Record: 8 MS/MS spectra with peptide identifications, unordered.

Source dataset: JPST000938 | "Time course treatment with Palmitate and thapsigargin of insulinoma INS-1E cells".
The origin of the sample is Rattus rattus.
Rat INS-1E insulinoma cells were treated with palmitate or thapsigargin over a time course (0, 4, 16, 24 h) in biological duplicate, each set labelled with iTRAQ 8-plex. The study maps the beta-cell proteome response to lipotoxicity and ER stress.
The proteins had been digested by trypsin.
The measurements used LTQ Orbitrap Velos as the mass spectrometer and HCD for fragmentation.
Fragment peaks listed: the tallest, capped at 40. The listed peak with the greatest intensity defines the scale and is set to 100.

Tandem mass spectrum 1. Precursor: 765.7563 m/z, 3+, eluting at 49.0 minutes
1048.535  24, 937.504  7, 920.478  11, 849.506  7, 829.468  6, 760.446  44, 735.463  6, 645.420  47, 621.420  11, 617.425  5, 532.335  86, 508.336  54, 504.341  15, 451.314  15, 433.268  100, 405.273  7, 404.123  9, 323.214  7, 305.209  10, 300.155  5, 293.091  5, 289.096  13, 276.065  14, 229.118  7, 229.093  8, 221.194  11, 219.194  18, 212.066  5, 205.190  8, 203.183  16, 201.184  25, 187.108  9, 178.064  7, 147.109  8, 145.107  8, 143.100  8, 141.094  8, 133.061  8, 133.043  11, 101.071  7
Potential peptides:
1. (+304.21)-QVIDC(+57.02)QLADVNNLGK(+304.21) (99%)
Elemental formula: C84[13C]14H167N27[15N]2O31S
Fragment matches: {"451.314": "y1+", "508.336": "y2+", "621.420": "y3+", "735.463": "y4+", "849.506": "y5+", "433.268": "b1+", "532.335": "b2+", "645.420": "b3+", "760.446": "b4+", "920.478": "b5+", "1048.535": "b6+", "405.273": "a1+", "504.341": "a2+", "617.425": "a3+", "229.093": "internal-NN", "229.118": "internal-ID", "276.065": "internal-DC(+57.02)", "289.096": "internal-C(+57.02)Q", "300.155": "internal-LAD", "404.123": "internal-DC(+57.02)Q", "101.071": "immonium Q", "133.043": "immonium C(cam)", "305.209": "intact tag"}

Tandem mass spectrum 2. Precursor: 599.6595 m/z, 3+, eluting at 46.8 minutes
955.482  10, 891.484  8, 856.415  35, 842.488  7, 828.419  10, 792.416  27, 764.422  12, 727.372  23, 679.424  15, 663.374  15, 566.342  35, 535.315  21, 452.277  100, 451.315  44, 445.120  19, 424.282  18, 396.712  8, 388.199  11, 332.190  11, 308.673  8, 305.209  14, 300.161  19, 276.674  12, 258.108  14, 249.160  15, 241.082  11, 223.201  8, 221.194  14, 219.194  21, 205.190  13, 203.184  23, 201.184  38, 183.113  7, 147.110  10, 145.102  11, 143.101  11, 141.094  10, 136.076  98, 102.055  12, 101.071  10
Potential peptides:
1. (+304.21)-FM(+15.99)QEVYLDK(+304.21) (99%)
Elemental formula: C68[13C]14H129N17[15N]2O23S
Fragment matches: {"451.315": "y1+", "566.342": "y2+", "679.424": "y3+", "842.488": "y4+", "452.277": "b1+", "727.372": "b3+", "856.415": "b4+", "955.482": "b5+", "535.315": "b2-CH4SO+", "663.374": "b3-CH4SO+", "792.416": "b4-CH4SO+", "891.484": "b5-CH4SO+", "424.282": "a1+", "828.419": "a4+", "258.108": "internal-QE", "101.071": "immonium Q", "102.055": "immonium E", "136.076": "immonium Y", "305.209": "intact tag"}

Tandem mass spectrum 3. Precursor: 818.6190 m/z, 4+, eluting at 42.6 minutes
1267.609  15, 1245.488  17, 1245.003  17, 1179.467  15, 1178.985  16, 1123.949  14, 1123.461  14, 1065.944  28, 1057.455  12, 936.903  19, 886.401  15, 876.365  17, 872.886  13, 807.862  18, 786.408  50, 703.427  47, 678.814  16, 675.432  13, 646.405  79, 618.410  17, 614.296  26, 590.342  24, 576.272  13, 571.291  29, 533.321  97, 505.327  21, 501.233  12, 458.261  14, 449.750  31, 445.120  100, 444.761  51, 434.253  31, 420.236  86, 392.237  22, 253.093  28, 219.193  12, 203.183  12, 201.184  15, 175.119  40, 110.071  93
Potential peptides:
1. (+304.21)-DLIHDQDEEEEEEEGQRFYAGGSER (99%)
Elemental formula: C129[13C]7H203N38[15N]O55
Fragment matches: {"175.119": "y1+", "576.272": "y6+", "886.401": "y8+", "614.296": "y11++", "678.814": "y12++", "807.862": "y14++", "936.903": "y16++", "1065.944": "y18++", "1123.461": "y19++", "1245.003": "y21++", "420.236": "b1+", "533.321": "b2+", "646.405": "b3+", "392.237": "b4++", "449.750": "b5++", "571.291": "b7++", "1178.985": "y20-NH3++", "505.327": "a2+", "618.410": "a3+", "253.093": "internal-HD", "110.071": "immonium H", "1123.949": "y19++ isotope", "1179.467": "y20-NH3++ isotope", "1245.488": "y21++ isotope"}

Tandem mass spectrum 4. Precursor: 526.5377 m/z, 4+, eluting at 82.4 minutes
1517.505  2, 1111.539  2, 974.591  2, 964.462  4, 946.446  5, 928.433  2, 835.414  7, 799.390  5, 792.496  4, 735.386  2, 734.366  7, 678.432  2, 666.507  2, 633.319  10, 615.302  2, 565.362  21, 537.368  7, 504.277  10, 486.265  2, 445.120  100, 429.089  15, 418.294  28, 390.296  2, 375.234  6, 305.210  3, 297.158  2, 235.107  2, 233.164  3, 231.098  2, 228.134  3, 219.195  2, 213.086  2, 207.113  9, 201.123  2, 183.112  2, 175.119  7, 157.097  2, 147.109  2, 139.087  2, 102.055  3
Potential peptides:
1. (+304.21)-LFIGGLSFETTEESLR (99%)
Elemental formula: C88[13C]7H151N22[15N]O30
Fragment matches: {"175.119": "y1+", "375.234": "y3+", "504.277": "y4+", "633.319": "y5+", "734.366": "y6+", "835.414": "y7+", "964.462": "y8+", "1111.539": "y9+", "418.294": "b1+", "565.362": "b2+", "792.496": "b5+", "486.265": "y4-H2O+", "615.302": "y5-H2O+", "946.446": "y8-H2O+", "974.591": "b7-H2O+", "390.296": "a1+", "537.368": "a2+", "183.112": "internal-LS-H2O", "201.123": "internal-LS", "207.113": "internal-SF-CO", "213.086": "internal-ET-H2O", "228.134": "internal-IGG", "231.098": "internal-ET", "235.107": "internal-SF", "102.055": "immonium E", "305.210": "intact tag"}

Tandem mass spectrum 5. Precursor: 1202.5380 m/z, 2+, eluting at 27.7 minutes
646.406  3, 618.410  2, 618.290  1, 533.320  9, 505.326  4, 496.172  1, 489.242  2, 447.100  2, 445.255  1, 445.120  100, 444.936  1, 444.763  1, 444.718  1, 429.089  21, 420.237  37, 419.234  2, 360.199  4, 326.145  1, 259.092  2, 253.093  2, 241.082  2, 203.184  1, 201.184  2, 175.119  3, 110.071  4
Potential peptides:
1. (+304.21)-DLIHDQDEEEEEEEGQR (90%)
Elemental formula: C90[13C]7H150N27[15N]O43
Fragment matches: {"175.119": "y1+", "360.199": "y3+", "489.242": "y4+", "618.290": "y5+", "420.237": "b1+", "533.320": "b2+", "646.406": "b3+", "505.326": "a2+", "618.410": "a3+", "496.172": "internal-HDQD", "110.071": "immonium H"}

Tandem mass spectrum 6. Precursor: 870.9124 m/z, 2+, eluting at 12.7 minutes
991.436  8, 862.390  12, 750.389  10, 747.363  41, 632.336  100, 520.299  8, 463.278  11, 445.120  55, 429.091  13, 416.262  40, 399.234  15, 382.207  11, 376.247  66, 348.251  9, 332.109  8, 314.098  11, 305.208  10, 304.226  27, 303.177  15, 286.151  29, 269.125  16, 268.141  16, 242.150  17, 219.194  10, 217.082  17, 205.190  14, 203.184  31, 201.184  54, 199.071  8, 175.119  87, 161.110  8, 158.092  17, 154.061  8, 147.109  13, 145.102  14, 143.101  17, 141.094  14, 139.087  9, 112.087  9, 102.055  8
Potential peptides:
1. (+304.21)-ASGTEEDDSELQR (99%)
Elemental formula: C62[13C]7H113N20[15N]O31
Fragment matches: {"175.119": "y1+", "303.177": "y2+", "416.262": "y3+", "632.336": "y5+", "747.363": "y6+", "862.390": "y7+", "991.436": "y8+", "376.247": "b1+", "463.278": "b2+", "520.299": "b3+", "750.389": "b5+", "158.092": "y1-NH3+", "286.151": "y2-NH3+", "399.234": "y3-NH3+", "348.251": "a1+", "199.071": "internal-SE-H2O", "217.082": "internal-SE", "242.150": "internal-LQ", "314.098": "internal-DSE-H2O", "332.109": "internal-DSE", "102.055": "immonium E", "112.087": "immonium R-NH3", "305.208": "intact tag"}

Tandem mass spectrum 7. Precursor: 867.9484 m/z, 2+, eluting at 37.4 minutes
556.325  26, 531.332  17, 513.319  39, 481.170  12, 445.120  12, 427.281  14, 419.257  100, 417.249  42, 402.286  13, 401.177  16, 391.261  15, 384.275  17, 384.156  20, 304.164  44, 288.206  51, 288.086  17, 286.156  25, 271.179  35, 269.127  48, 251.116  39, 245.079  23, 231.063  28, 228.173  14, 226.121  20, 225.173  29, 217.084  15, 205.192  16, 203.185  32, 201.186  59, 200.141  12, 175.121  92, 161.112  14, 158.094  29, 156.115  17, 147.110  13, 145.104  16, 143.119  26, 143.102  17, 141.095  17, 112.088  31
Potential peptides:
1. (+304.21)-NLDDGIDDERLR (90%)
Elemental formula: C64[13C]7H119N22[15N]O27
Fragment matches: {"175.121": "y1+", "288.206": "y2+", "419.257": "b1+", "158.094": "y1-NH3+", "271.179": "y2-NH3+", "427.281": "y3-NH3+", "556.325": "y4-NH3+", "391.261": "a1+", "288.086": "internal-DDG", "401.177": "internal-DER", "112.088": "immonium R-NH3"}

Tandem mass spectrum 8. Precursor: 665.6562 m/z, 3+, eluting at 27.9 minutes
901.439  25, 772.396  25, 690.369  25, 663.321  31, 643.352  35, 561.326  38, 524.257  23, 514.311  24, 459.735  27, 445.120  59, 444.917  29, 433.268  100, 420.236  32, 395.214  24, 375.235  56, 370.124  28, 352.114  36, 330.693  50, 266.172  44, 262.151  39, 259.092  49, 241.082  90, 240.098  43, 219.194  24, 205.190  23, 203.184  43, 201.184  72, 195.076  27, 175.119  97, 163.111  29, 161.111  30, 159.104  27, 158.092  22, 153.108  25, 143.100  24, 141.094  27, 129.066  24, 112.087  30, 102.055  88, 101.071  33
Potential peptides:
1. (+304.21)-QQEEEEEEERLSR (99%)
Elemental formula: C73[13C]7H131N24[15N]O34
Fragment matches: {"175.119": "y1+", "262.151": "y2+", "375.235": "y3+", "266.172": "y4++", "330.693": "y5++", "395.214": "y6++", "459.735": "y7++", "524.257": "y8++", "433.268": "b1+", "561.326": "b2+", "690.369": "b3+", "158.092": "y1-NH3+", "514.311": "y4-NH3+", "643.352": "y5-NH3+", "772.396": "y6-NH3+", "901.439": "y7-NH3+", "241.082": "internal-EE-H2O", "259.092": "internal-EE", "101.071": "immonium Q", "102.055": "immonium E", "112.087": "immonium R-NH3"}